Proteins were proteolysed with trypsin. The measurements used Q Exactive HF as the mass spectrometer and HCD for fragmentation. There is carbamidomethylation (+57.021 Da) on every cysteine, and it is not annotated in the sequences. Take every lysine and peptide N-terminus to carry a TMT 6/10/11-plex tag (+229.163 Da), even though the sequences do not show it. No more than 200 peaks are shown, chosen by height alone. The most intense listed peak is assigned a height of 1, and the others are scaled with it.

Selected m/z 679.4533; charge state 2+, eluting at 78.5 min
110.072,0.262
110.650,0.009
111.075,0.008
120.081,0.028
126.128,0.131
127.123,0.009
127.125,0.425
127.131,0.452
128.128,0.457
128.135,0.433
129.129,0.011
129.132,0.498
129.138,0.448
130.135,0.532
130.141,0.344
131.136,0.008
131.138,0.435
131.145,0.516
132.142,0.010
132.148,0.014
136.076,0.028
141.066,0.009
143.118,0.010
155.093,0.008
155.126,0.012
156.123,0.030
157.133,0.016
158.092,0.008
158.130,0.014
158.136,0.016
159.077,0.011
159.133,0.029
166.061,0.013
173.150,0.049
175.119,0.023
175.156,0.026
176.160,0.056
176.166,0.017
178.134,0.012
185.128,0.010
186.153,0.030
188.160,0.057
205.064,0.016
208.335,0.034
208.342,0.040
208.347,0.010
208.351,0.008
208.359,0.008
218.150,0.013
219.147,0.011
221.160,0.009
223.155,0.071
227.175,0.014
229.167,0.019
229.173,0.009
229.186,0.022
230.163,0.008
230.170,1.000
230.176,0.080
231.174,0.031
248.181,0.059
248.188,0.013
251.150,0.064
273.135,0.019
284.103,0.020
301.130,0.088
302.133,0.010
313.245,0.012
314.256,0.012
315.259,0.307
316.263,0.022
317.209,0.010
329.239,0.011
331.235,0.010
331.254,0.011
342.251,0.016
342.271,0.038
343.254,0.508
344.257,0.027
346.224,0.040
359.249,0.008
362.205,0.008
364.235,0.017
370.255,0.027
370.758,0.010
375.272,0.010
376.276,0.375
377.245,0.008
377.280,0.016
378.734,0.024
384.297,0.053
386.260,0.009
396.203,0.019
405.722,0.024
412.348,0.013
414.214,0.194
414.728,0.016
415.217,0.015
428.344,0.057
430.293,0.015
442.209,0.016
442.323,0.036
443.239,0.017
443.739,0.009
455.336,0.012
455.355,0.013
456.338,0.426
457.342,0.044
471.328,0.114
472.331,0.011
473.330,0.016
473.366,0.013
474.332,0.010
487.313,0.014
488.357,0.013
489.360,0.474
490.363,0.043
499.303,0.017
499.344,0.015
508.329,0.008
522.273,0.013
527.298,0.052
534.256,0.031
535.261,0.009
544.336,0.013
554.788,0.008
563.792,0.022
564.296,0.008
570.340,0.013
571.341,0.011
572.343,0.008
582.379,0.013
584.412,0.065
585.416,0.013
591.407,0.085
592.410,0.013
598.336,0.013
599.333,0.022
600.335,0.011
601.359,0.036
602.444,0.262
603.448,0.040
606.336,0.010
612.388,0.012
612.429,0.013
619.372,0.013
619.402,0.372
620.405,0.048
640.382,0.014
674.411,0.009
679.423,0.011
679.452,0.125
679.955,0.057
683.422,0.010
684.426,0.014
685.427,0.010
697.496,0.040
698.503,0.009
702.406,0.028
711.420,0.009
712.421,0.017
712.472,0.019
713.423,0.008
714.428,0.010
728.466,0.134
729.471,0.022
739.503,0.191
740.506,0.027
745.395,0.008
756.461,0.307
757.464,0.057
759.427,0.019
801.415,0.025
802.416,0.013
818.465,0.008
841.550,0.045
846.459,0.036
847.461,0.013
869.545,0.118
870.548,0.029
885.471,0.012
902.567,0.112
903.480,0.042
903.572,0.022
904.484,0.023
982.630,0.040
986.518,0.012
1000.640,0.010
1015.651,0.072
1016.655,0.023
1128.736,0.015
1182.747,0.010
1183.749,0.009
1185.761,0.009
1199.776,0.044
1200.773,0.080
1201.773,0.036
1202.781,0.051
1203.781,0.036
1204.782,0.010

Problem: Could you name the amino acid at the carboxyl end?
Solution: Lysine [K].

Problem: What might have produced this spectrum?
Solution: ILYHIIK (prob. 99%)

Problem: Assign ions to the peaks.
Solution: 110.072 -> H immonium, 111.075 -> H immonium M+1, 126.128 -> reporter, 127.123 -> reporter, 127.125 -> reporter, 127.131 -> reporter, 128.128 -> reporter, 128.135 -> reporter, 129.129 -> reporter, 129.132 -> reporter, 129.138 -> reporter, 130.135 -> reporter, 130.141 -> reporter, 131.136 -> reporter, 131.138 -> reporter, 131.145 -> reporter, 132.142 -> reporter M+1, 132.148 -> reporter M+1, 136.076 -> Y immonium, 223.155 -> internal HI-CO, 227.175 -> internal II, 230.170 -> cleaved tag, 231.174 -> cleaved tag M+1, 251.150 -> internal HI, 273.135 -> internal YH-CO, 301.130 -> internal YH, 302.133 -> internal YH M+1, 315.259 -> a1, 316.263 -> a1 M+1, 343.254 -> b1, 344.257 -> b1 M+1, 359.249 -> y1-NH3, 364.235 -> internal HII, 370.255 -> y4++, 370.758 -> y4++ M+1, 376.276 -> y1, 377.280 -> y1 M+1, 378.734 -> b4++, 414.214 -> internal LYH, 415.217 -> internal LYH M+1, 428.344 -> a2, 456.338 -> b2, 457.342 -> b2 M+1, 489.360 -> y2, 490.363 -> y2 M+1, 508.329 -> y6++, 527.298 -> internal LYHI, 591.407 -> a3, 592.410 -> a3 M+1, 602.444 -> y3, 603.448 -> y3 M+1, 619.402 -> b3, 620.405 -> b3 M+1, 679.452 -> p++, 679.955 -> p++ M+1, 728.466 -> a4, 729.471 -> a4 M+1, 739.503 -> y4, 740.506 -> y4 M+1, 756.461 -> b4, 757.464 -> b4 M+1, 841.550 -> a5, 869.545 -> b5, 870.548 -> b5 M+1, 902.567 -> y5, 903.572 -> y5 M+1, 982.630 -> b6, 1015.651 -> y6, 1016.655 -> y6 M+1

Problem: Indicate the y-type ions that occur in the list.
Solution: y1, y2, y3, y4, y5 and y6.

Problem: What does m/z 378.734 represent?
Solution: The peak at m/z 378.734 is b4++: the first 4 residues (ILYH), charge 2+.